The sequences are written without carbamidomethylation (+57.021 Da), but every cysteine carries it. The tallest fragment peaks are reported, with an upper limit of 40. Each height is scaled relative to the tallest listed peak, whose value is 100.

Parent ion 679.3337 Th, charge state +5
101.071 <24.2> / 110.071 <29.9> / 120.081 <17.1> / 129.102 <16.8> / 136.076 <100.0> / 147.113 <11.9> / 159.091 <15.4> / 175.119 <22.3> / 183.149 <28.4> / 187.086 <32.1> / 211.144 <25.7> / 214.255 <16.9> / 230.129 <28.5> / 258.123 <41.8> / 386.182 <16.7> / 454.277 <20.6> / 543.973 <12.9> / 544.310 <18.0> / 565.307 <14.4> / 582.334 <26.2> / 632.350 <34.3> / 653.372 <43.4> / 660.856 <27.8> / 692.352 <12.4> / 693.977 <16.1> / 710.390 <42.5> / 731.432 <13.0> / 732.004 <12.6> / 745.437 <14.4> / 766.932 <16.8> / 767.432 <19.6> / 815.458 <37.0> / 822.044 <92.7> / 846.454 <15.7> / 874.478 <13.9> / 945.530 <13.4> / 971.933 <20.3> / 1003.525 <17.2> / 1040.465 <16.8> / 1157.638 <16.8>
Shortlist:
1. ASVDMAIAYPITPQSEVMHLVGDIYAQGHIK, carrying a potassium ion in place of a proton (+37.956 Da) at an undetermined site	0.40
2. anything else	0.60
Interpreted peaks: 147.113: y1 | 454.277: y4 | 582.334: y5 | 653.372: y6 | 1040.465: b19++ | 129.102: y1-H2O | 565.307: y5-NH3 | 101.071: imm(Q) | 110.071: imm(H) | 136.076: imm(Y)

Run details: Recorded for this sample: organism: microbial mat metagenome (Epsilon- and Gammaproteobacteria); material: filamentous microbial biofilm; setting: shallow-water marine gas vent, about 3 m depth; extract: total protein, Laemmli buffer and urea, in-gel trypsin digest; method: label-free nanoLC-MS/MS, C18, Q Exactive HF, data-dependent acquisition. Protein digestion was performed with trypsin.